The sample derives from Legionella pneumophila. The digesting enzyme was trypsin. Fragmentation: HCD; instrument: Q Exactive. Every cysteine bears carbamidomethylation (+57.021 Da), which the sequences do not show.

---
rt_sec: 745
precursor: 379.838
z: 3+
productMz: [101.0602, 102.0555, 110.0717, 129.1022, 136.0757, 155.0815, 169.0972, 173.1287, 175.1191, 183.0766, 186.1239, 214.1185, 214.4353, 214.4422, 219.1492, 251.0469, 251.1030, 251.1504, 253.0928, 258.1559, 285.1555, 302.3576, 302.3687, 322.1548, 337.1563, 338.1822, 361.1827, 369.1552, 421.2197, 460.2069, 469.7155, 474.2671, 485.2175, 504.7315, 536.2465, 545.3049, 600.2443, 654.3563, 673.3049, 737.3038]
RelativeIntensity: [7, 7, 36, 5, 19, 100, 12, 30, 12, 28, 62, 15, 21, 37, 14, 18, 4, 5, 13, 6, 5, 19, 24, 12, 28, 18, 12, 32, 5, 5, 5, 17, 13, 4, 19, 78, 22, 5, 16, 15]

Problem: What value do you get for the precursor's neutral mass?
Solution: It is 1136.492 Da, since (m/z − 1.00728) × 3 gives that value.

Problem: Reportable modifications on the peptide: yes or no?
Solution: Yes: oxidation on M8.

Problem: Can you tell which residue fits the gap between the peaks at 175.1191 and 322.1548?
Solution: Measured gap 147.0357 versus residue mass 147.0354: a match to methionine (M) with oxidation.

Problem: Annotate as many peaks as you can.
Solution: y1 = 175.1191; y2 = 322.1548; y3 = 485.2175; y4 = 600.2443; y5 = 737.3038; y5²⁺ = 369.1552; y8²⁺ = 504.7315; y2-CH4SO = 258.1559; y3-CH4SO = 421.2197; y4-CH4SO = 536.2465; y5-CH4SO = 673.3049; y5-CH4SO²⁺ = 337.1563; y7-H2O²⁺ = 460.2069; b2-H2O = 183.0766; a1 = 102.0555; int SLH = 338.1822; Imm-H = 110.0717; Imm-Y = 136.0757

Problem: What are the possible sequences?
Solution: EASLHDYM[Oxidation]R (confidence 99%)

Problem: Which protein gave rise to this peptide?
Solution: ATP synthase subunit alpha 2 (atpA2, Q5ZR99), residues 472 to 480.

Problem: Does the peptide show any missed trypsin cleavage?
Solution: No, none.